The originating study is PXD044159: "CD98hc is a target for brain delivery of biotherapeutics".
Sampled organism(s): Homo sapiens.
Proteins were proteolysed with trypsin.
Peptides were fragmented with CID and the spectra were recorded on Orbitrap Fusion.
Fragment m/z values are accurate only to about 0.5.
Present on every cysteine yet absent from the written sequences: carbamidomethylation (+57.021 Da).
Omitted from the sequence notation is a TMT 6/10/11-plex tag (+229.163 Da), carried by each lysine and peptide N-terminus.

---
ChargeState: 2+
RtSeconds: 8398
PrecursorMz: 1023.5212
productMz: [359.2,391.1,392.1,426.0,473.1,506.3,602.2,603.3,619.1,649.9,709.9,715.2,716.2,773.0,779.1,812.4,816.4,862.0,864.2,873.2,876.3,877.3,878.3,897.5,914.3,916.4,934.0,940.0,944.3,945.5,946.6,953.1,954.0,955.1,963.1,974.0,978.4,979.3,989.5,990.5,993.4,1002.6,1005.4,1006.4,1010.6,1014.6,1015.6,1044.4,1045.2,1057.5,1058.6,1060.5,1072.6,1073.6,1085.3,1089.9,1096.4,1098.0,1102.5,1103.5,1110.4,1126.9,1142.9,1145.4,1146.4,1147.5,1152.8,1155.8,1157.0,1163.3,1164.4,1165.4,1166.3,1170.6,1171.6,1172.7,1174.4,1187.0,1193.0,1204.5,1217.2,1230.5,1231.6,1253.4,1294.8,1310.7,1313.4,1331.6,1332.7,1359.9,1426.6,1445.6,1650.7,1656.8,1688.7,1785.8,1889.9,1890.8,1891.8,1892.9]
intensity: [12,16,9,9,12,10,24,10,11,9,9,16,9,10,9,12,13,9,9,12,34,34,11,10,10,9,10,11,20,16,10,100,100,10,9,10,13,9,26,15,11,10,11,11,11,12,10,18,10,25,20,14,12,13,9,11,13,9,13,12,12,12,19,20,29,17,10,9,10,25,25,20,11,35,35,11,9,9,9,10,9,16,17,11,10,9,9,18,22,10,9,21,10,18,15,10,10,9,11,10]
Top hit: ENEITGALLPCLDESR (prob. 99%)
Chemical formula: C83[13C]4H145N22[15N]O31S | Calculated mass: 2045.0302 Da | Matched intensity: 26% | Protein: Deoxynucleoside triphosphate triphosphohydrolase SAMHD1 (SAMHD1, Q9Y3Z3) | Species: Homo sapiens | Neutral mass: 2045.028 Da | Order not fixed by the main ion series: E14-R16
Fragment ions:
1170.6	b9
876.3	y7
989.5	y8
1057.5	b8
602.2	b3
944.3	b7
1058.6	b8 iso1
1331.6	y12
715.2	b4
1230.5	y11
391.1	y3
990.5	y8 iso1
1102.5	y9
816.4	b5
473.1	b2
1014.6	precursor-H2O^2+
873.2	b6
359.2	b1
619.1	y5
603.3	b3 iso1
506.3	y4
779.1	y6
916.4	a7
1426.6	y13-H2O
716.2	b4 iso1